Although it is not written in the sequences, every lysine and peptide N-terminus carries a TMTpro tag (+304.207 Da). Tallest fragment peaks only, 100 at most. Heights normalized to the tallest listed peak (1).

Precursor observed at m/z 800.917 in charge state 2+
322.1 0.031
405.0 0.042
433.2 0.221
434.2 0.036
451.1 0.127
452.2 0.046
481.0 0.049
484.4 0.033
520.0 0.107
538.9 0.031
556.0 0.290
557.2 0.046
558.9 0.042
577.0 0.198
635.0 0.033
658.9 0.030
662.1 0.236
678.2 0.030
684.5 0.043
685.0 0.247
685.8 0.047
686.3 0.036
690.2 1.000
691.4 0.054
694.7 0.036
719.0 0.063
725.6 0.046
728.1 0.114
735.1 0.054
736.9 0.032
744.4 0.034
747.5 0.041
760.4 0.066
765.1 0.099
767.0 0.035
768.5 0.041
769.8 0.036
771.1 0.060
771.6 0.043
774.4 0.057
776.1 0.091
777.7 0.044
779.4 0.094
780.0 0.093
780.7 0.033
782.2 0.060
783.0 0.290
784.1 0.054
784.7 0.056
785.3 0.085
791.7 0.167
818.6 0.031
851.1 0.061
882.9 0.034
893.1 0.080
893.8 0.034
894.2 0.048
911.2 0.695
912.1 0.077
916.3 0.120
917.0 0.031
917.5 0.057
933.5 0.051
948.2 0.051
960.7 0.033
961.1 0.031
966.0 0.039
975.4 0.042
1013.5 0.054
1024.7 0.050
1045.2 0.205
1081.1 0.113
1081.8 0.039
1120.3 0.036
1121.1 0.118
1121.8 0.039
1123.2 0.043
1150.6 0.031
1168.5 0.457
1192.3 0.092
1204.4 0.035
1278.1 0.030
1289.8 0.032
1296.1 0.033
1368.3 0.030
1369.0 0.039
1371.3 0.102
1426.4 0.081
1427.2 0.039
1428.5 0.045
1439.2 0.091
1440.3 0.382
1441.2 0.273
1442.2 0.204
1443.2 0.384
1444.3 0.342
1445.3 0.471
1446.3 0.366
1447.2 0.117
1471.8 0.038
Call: QSGIPEEFSFR - almost certain
Elemental formula: C66[13C]7H110N16[15N]2O22; Theoretical neutral mass: 1599.8218 Da; Observed mass: 1599.819 Da
Peak assignments:
322.1,y2
556.0,y4
685.0,y5
911.2,y7
1081.1,y9
1168.5,y10
433.2,b1
520.0,b2
577.0,b3
690.2,b4
916.3,b6
1045.2,b7
1192.3,b8
1426.4,b10
538.9,y4-17
893.1,y7-18
405.0,a1
662.1,a4
791.7,p-18^2
434.2,b1 iso1
912.1,y7 iso1
1427.2,b10 iso1

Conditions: The sample material stems from Bacillus phage SPO1. The study asks which proteins in Bacillus phage SPO1-infected cell lysate bind the bacterial immune signal 3′3′-cGAMP, as part of discovering the anti-CBASS protein Acb4. Lysates were incubated with buffer, 3′3′-cGAMP or 3′3′-cGG, heated across a temperature gradient, and the soluble proteins were compared by TMT-multiplexed proteome integral solubility alteration (PISA) proteomics. Sample details: material: phage-infected cell lysate; extract: soluble protein after heat treatment (PISA); multiplexed conditions: buffer control, 3′3′-cGAMP 200 µM, 3′3′-cGG 200 µM; heat gradient 48–58 °C. Protein digestion was performed with trypsin. Fragmentation was carried out by CID, with Orbitrap Eclipse as the instrument. Fragments were measured at unit resolution, so match them within 0.5 m/z.